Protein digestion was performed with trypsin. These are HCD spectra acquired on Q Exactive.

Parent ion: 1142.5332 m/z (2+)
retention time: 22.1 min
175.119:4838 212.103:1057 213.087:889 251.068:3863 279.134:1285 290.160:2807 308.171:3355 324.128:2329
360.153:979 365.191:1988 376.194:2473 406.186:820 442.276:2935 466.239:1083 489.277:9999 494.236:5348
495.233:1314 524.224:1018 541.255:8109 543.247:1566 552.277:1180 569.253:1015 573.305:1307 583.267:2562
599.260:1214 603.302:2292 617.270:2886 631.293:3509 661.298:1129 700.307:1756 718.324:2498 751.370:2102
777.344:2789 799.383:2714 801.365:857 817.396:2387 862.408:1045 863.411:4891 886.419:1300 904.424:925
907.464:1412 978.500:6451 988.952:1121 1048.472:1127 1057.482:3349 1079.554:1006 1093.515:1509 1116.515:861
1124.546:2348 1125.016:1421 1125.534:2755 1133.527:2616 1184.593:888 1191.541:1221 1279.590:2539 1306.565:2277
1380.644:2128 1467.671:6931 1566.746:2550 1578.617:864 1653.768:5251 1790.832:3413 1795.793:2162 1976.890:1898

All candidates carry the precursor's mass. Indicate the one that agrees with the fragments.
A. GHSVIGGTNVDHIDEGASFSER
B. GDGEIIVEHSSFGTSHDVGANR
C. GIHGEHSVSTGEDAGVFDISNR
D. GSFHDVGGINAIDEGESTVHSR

Answer: C
Matches (b and y ions) = 1 for A, 2 for B, 26 for C and 2 for D.

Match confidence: 99%
Interpreted peaks: y1+ at 175.119; b3-H2O+ at 290.160; b3+ at 308.171; int HGE at 324.128; b4+ at 365.191; y3+ at 376.194; a5+ at 466.239; y4+ at 489.277; b5+ at 494.236; a6+ at 603.302; b6+ at 631.293; b7-H2O+ at 700.307; b7+ at 718.324; y6+ at 751.370; b8-H2O+ at 799.383; b8+ at 817.396; b9-H2O+ at 886.419; b9+ at 904.424; y8+ at 907.464; y9+ at 978.500; y19++ at 988.952; y20-H2O++ at 1048.472; y20++ at 1057.482; y10+ at 1093.515; parent-H2O++ at 1133.527; b12+ at 1191.541; y12+ at 1279.590; b13+ at 1306.565; y13+ at 1380.644; y14+ at 1467.671; y15+ at 1566.746; y16+ at 1653.768; y17+ at 1790.832; b18+ at 1795.793; y19+ at 1976.890